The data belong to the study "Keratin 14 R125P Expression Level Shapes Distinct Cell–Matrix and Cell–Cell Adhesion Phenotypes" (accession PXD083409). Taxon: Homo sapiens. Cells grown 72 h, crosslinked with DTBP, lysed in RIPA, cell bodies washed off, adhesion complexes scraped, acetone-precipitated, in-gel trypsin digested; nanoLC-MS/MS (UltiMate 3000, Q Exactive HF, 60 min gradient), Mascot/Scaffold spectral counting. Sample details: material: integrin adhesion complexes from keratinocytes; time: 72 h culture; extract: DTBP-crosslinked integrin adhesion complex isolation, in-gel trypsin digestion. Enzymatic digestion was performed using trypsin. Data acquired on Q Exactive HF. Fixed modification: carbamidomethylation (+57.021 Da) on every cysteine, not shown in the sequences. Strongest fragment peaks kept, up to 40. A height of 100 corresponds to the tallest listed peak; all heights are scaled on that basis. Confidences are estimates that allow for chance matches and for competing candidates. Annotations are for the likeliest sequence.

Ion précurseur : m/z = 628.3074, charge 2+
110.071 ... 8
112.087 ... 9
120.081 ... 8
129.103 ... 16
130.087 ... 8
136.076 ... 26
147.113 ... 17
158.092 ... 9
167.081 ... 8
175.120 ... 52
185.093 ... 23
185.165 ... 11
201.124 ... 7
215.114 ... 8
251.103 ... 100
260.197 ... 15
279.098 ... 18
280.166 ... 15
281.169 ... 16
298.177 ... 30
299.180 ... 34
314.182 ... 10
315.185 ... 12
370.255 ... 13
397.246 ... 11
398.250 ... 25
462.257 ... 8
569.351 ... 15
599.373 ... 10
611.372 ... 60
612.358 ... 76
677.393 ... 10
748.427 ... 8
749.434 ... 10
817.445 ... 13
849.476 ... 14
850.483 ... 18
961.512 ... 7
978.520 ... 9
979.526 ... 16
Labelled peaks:
y(1)-H2O 129.103
y(1)-NH3 130.087
imm(Y) 136.076
y(1) 147.113
a(2) 251.103
y(2) 260.197
b(2) 279.098
y(4) 462.257
Putative peptide: DYETATLSDIK - 0.90
Modified residues: none; Mass error: +1.8 ppm; Matched intensity: 27%; Bond coverage: 4 of 10; Source protein: Alpha-actinin-4 (ACTN4, O43707); Location: 440-450